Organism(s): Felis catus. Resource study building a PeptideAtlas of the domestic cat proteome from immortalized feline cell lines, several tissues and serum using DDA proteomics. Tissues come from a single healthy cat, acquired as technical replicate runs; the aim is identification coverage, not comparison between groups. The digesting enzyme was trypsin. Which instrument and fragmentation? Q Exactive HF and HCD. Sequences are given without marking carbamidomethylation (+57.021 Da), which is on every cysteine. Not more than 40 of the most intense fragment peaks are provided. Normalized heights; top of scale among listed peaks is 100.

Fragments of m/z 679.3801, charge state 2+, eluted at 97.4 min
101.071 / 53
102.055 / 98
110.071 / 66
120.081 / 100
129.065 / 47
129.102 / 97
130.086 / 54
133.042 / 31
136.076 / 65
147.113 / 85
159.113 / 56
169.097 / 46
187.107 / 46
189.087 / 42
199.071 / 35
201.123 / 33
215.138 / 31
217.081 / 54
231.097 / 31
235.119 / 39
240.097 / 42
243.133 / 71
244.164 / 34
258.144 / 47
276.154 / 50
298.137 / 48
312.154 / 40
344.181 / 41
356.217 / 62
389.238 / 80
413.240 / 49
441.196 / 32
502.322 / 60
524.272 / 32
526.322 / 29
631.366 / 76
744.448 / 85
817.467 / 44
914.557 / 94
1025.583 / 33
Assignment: VSEQGLIEILEK, 0.99
Mods: none; Elemental formula: C60H104N14O21; Precursor error: -3.2 ppm; Explained intensity: 56%; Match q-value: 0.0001; Protein: Programmed cell death 5 (PDCD5, A0ABI7W7V1); Position in protein: 159-170; Residues the ladder does not order: V1-S2, E3-Q4, G5-L6
Fragment annotation:
101.071 / 53 imm. Q
102.055 / 98 imm. E
110.071 / 66 n/a
120.081 / 100 n/a
129.065 / 47 n/a
129.102 / 97 y1-H2O
130.086 / 54 y1-NH3
133.042 / 31 n/a
136.076 / 65 n/a
147.113 / 85 y1
159.113 / 56 a2
169.097 / 46 b2-H2O
187.107 / 46 b2
189.087 / 42 n/a
199.071 / 35 n/a
201.123 / 33 n/a
215.138 / 31 n/a
217.081 / 54 n/a
231.097 / 31 n/a
235.119 / 39 n/a
240.097 / 42 n/a
243.133 / 71 n/a
244.164 / 34 n/a
258.144 / 47 y2-H2O
276.154 / 50 y2
298.137 / 48 b3-H2O
312.154 / 40 n/a
344.181 / 41 n/a
356.217 / 62 int LIE
389.238 / 80 y3
413.240 / 49 int GLIE
441.196 / 32 n/a
502.322 / 60 y4
524.272 / 32 n/a
526.322 / 29 n/a
631.366 / 76 y5
744.448 / 85 y6
817.467 / 44 n/a
914.557 / 94 y8
1025.583 / 33 y9-NH3